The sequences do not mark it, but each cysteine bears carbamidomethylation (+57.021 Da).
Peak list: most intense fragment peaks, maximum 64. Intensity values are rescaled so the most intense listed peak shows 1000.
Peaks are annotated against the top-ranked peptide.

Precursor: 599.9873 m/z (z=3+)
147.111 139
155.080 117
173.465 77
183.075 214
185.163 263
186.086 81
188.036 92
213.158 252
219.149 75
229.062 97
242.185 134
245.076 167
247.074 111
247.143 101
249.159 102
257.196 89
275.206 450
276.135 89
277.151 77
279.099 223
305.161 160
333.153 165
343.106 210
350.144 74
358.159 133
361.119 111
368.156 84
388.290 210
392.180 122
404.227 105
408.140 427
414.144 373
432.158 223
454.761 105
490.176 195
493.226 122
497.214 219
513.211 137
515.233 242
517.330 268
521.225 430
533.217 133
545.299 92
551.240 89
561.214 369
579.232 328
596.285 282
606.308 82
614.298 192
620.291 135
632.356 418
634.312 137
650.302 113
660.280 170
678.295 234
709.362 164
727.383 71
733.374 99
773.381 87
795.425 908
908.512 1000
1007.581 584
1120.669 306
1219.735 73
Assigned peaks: y1 = 147.111, y2 = 275.206, y3 = 388.290, y4 = 517.330, y5 = 632.356, y6 = 795.425, y7 = 908.512, y7²⁺ = 454.761, y8 = 1007.581, y9 = 1120.669, y10 = 1219.735, b2 = 247.074, b4 = 361.119, b5 = 432.158, b6 = 579.232, b7 = 678.295, y2-H2O = 257.196, b2-H2O = 229.062, b4-H2O = 343.106, b5-CH4SO = 368.156, b5-H2O = 414.144, b6-H2O = 561.214, b7-CH4SO = 614.298, b7-H2O = 660.280, b8-CH4SO = 727.383, a7 = 650.302, VL internal = 213.158, FV-CO internal = 219.149, IK internal = 242.185, DE internal = 245.076, FV internal = 247.143, GAF internal = 276.135, YD internal = 279.099, DEI internal = 358.159, LYD internal = 392.180, YDE internal = 408.140, LYDE internal = 521.225
Suggested sequence: (ac)-GM(ox)GGAFVLVLYDEIKK 80%; or another sequence or form 20%
Observed mass: 1796.940 Da

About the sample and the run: Biological source: Mus musculus. The study tests whether a peripheral nerve crush injury triggers dystonia-like movement in mice carrying the DYT-TOR1A knock-in mutation, compared with wild-type mice. Cortex, striatum and cerebellum from injured and naive animals were profiled by proteomics as part of a multi-omic analysis. The sample: material: cerebral cortex; treatment: naive (no nerve injury); fraction: 5. The proteins underwent trypsin digestion. MS2 spectra: HCD, acquired on Orbitrap Fusion.